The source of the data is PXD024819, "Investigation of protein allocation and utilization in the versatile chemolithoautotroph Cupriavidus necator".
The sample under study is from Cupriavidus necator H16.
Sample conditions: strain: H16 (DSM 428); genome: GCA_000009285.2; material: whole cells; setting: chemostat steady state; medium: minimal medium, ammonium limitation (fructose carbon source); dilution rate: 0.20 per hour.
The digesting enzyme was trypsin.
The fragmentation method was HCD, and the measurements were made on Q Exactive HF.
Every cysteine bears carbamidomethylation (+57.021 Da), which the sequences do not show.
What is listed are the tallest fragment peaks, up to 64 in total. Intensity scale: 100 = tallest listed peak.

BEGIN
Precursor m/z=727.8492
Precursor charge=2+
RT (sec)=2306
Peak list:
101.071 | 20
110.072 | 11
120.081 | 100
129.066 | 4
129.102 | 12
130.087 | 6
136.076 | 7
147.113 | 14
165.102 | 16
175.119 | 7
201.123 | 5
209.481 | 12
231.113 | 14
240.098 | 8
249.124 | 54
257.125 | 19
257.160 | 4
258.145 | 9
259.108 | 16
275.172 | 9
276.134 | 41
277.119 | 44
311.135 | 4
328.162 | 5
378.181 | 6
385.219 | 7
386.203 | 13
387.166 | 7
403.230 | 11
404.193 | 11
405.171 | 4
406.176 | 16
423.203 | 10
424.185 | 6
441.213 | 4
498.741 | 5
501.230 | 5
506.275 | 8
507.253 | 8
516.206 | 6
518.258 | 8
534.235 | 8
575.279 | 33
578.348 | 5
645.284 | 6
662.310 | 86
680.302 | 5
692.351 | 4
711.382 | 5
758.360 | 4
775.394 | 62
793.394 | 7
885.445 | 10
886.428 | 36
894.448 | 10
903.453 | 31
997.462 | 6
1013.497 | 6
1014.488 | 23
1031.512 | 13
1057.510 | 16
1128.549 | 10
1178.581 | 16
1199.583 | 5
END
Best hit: EFFQQLSGDQQK
Chance of being right: 0.99
Modifications: none | Molecular formula: C64H95N17O22 | Precursor error: +0.1 ppm | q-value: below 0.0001 | Taxon: Cupriavidus necator | Observed mass: 1453.684 Da | Stretches of unproven order: E1-F2
Interpreted peaks:
- imm. Q, 101.071
- imm. F, 120.081
- y1-18, 129.102
- y1-17, 130.087
- y1, 147.113
- int LS, 201.123
- a2, 249.124
- int QQ, 257.125
- y2-18, 257.160
- y2-17, 258.145
- b2-18, 259.108
- y2, 275.172
- int FQ, 276.134
- b2, 277.119
- y3-18, 385.219
- y3-17, 386.203
- y3, 403.230
- int FQQ, 404.193
- b3-18, 406.176
- int FFQ, 423.203
- b3, 424.185
- y4-17, 501.230
- y9-18(2+), 507.253
- y4, 518.258
- b4-18, 534.235
- y5, 575.279
- y6-17, 645.284
- y6, 662.310
- b5, 680.302
- y7, 775.394
- b6, 793.394
- y8-18, 885.445
- y8-17, 886.428
- y8, 903.453
- y9-18, 1013.497
- y9-17, 1014.488
- y9, 1031.512
- y10, 1178.581